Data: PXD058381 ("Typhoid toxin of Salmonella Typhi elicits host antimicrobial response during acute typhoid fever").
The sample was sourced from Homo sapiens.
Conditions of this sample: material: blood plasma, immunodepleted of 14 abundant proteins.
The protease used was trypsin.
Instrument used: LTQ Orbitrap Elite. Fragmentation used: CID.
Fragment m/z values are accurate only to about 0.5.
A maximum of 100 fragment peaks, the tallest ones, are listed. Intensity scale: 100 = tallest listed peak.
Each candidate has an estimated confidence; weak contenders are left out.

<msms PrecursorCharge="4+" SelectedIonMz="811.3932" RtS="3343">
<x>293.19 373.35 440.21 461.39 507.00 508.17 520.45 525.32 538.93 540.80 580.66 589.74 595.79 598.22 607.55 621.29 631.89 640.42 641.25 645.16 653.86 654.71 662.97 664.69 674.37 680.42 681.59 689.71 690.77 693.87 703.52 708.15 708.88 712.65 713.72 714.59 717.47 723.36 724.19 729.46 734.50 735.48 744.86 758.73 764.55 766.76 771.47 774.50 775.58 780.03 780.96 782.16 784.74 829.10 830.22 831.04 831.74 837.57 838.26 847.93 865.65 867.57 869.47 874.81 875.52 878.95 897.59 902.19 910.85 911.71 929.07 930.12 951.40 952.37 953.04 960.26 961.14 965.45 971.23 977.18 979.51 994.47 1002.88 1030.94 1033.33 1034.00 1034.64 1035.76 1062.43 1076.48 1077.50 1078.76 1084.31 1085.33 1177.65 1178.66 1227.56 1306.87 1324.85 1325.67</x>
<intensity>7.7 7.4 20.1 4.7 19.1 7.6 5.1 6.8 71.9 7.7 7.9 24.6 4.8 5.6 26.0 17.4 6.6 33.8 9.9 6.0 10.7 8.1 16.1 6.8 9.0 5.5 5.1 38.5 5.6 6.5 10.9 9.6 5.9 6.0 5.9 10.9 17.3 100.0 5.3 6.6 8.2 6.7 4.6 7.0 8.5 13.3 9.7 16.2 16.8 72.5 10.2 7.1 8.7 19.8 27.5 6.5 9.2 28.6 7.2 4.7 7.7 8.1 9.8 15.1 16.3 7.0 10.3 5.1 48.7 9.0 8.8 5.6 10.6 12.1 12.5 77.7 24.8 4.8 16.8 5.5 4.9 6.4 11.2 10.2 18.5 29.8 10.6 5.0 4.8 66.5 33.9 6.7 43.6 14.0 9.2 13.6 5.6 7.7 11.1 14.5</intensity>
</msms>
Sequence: C(+57.02)KEVKVEKPTADAEAYVFTPNMIC(+57.02)AGGEK
Certainty: near certain
Mods: carbamidomethylation on C1 and carbamidomethylation on C24
Molecular formula: C140H224N36O46S3
Monoisotopic mass: 3241.5458 Da
Intensity explained: 43%
Bonds covered: 9 of 28
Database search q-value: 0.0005
Protein's organism: Homo sapiens
Neutral mass: 3241.544 Da
Interpreted peaks:
- 461.39: y(5)
- 621.29: y(6)
- 734.50: y(7)
- 979.51: y(9)
- 1076.48: y(10)
- 538.93: y(10)^2+
- 1177.65: y(11)
- 1324.85: y(12)
- 662.97: y(12)^2+
- 829.10: b(15)^2+
- 910.85: b(16)^2+
- 607.55: b(16)^3+
- 960.26: b(17)^2+
- 640.42: b(17)^3+
- 1034.00: b(18)^2+
- 689.71: b(18)^3+
- 1084.31: b(19)^2+
- 723.36: b(19)^3+
- 1077.50: y(10) isotope